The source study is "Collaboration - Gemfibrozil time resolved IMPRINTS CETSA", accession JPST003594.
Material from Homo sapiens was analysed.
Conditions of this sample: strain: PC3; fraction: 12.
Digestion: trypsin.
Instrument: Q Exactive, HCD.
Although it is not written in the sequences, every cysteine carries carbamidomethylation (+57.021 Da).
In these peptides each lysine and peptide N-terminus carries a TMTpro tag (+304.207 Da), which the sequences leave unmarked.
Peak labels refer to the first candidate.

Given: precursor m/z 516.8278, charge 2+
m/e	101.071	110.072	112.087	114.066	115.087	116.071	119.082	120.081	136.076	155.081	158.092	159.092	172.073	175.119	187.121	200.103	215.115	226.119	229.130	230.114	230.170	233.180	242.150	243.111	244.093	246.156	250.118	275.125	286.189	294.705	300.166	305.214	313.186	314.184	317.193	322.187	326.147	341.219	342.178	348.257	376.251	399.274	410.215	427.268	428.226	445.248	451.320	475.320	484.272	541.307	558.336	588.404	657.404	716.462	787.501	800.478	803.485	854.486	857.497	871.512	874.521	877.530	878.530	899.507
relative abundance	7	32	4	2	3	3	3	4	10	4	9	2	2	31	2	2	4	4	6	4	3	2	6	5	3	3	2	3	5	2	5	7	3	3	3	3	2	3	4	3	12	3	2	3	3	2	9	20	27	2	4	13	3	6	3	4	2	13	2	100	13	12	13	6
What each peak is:
175.119: y1 +R
246.156: y2 +A
317.193: y3 +A
445.248: y4 +Q
558.336: y5 +L
657.404: y6 +V
376.251: b1 +A
475.320: b2 +V
588.404: b3 +L
716.462: b4 +Q
787.501: b5 +A
158.092: y1-NH3
229.130: y2-NH3
300.166: y3-NH3
428.226: y4-NH3
541.307: y5-NH3
348.257: a1
313.186: internal LQA
341.219: internal VLQ
101.071: immonium Q
112.087: immonium R-NH3
305.214: tag ion
Assignment: AVLQAAR - 0.99
Modified residues: only the fixed ones; Theoretical neutral mass: 1031.6412 Da; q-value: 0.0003; Neutral mass: 1031.641 Da